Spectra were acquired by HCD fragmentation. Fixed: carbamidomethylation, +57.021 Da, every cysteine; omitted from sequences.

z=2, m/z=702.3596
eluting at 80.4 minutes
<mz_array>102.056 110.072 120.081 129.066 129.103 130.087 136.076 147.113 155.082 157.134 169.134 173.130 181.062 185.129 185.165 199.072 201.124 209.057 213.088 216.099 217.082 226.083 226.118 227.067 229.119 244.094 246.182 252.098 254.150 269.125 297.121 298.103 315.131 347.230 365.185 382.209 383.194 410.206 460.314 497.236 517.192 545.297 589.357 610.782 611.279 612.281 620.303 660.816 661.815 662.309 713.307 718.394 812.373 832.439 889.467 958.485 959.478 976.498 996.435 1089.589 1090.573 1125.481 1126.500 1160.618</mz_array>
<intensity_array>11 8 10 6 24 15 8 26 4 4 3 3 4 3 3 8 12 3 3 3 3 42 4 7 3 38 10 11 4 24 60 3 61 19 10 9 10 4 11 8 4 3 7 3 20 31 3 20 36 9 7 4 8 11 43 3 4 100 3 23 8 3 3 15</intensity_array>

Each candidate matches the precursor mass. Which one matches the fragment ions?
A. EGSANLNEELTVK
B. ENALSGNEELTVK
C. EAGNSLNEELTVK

B, i.e. ENALSGNEELTVK. For the b and y ions, the match counts are 7 for A, 14 for B and 7 for C.

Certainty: very strong
Matched peaks: y(1) = 147.113 | y(2) = 246.182 | y(3) = 347.230 | y(4) = 460.314 | y(5) = 589.357 | y(6) = 718.394 | y(7) = 832.439 | y(8) = 889.467 | y(9) = 976.498 | y(10) = 1089.589 | y(10)++ = 545.297 | y(11) = 1160.618 | b(2) = 244.094 | b(3) = 315.131 | y(1)-H2O = 129.103 | y(1)-NH3 = 130.087 | y(9)-H2O = 958.485 | y(9)-NH3 = 959.478 | b(2)-H2O = 226.083 | b(2)-NH3 = 227.067 | b(3)-H2O = 297.121 | b(3)-NH3 = 298.103 | b(4)-H2O = 410.206 | b(5)-H2O = 497.236 | a(1) = 102.056 | a(2) = 216.099 | int AL-CO = 157.134 | int LS-CO = 173.130 | int AL = 185.129 | int LS = 201.124